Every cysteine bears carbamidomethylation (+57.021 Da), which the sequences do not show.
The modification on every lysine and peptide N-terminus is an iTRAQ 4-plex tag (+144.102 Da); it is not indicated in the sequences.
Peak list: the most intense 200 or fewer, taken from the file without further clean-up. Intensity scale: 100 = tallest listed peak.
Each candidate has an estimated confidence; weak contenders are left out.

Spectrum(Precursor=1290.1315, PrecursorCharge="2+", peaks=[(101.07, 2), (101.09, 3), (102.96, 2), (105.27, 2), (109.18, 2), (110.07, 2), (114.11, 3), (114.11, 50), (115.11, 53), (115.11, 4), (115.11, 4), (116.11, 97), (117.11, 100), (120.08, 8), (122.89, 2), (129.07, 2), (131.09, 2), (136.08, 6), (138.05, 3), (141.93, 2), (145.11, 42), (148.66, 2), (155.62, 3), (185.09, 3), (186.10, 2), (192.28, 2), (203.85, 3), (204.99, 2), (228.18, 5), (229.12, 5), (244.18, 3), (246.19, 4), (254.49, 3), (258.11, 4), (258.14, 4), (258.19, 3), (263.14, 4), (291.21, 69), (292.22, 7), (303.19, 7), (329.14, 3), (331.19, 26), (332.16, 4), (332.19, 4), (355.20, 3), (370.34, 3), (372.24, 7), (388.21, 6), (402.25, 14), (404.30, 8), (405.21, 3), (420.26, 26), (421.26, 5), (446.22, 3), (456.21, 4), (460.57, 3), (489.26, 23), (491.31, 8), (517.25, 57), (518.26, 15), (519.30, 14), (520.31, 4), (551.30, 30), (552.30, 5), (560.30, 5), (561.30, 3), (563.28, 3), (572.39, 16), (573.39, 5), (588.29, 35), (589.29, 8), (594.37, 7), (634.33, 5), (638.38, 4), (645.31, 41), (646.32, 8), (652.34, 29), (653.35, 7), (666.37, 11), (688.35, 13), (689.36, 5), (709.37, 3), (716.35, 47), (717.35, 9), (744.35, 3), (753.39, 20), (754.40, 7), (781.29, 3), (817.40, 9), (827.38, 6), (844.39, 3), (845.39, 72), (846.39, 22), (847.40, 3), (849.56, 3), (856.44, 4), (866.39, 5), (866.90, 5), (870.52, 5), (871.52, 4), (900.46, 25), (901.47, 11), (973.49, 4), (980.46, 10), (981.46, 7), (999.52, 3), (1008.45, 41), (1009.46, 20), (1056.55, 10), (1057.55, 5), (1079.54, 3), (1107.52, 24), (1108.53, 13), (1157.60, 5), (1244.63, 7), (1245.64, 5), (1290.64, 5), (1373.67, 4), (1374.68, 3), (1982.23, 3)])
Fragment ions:
m/z 117.11: reporter
m/z 116.11: reporter
m/z 845.39: b7
m/z 291.21: y1
m/z 517.25: b3
m/z 115.11: reporter
m/z 114.11: reporter
m/z 716.35: b6
m/z 145.11: tag ion
m/z 645.31: b5
m/z 1008.45: b8
m/z 588.29: b4
m/z 551.30: y3
m/z 652.34: y4
m/z 331.19: b1
m/z 420.26: y2
m/z 900.46: y6
m/z 1107.52: b9
m/z 489.26: a3
m/z 846.39: b7 13C
m/z 753.39: y5
m/z 1009.46: b8 13C
m/z 518.26: b3 13C
m/z 402.25: y2-H2O
m/z 688.35: a6
m/z 1108.53: b9 13C
m/z 901.47: y6 13C
m/z 1056.55: y8
m/z 980.46: a8
m/z 717.35: b6 13C
m/z 817.40: a7
m/z 589.29: b4 13C
m/z 646.32: b5 13C
m/z 120.08: F immonium
m/z 303.19: a1
m/z 292.22: y1 13C
m/z 653.35: y4 13C
m/z 1244.63: y10
m/z 754.40: y5 13C
m/z 981.46: a8 13C
m/z 388.21: b2
m/z 136.08: Y immonium
m/z 827.38: b7-H2O
m/z 552.30: y3 13C
m/z 1157.60: y9
m/z 229.12: internal VE
m/z 634.33: y4-H2O
m/z 560.30: a4
m/z 1057.55: y8 13C
m/z 421.26: y2 13C
m/z 1245.64: y10 13C
m/z 689.36: a6 13C
m/z 263.14: internal YV
m/z 258.11: internal GEA
m/z 258.14: internal TGV
m/z 115.11: reporter
m/z 1373.67: y11
m/z 115.11: reporter
m/z 332.19: b1 13C
m/z 847.40: b7 13C2
m/z 999.52: y7
m/z 1374.68: y11 13C
m/z 114.11: reporter
m/z 561.30: a4 13C
m/z 329.14: internal EAGA
m/z 405.21: internal TGVF
m/z 129.07: internal AG
m/z 101.07: internal AG-CO
Candidates:
1. WGEAGAEYVVESTGVFTTMEK (confidence 0.99)
Modifications: only the fixed ones
Precursor mass error: -0.8 ppm
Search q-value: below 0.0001
Order not shown by the fragments: none

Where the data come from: Material from Mus musculus was analysed. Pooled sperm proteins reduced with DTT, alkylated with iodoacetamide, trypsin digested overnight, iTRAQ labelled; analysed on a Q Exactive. Cleaved with trypsin. Acquisition instrument: Q Exactive.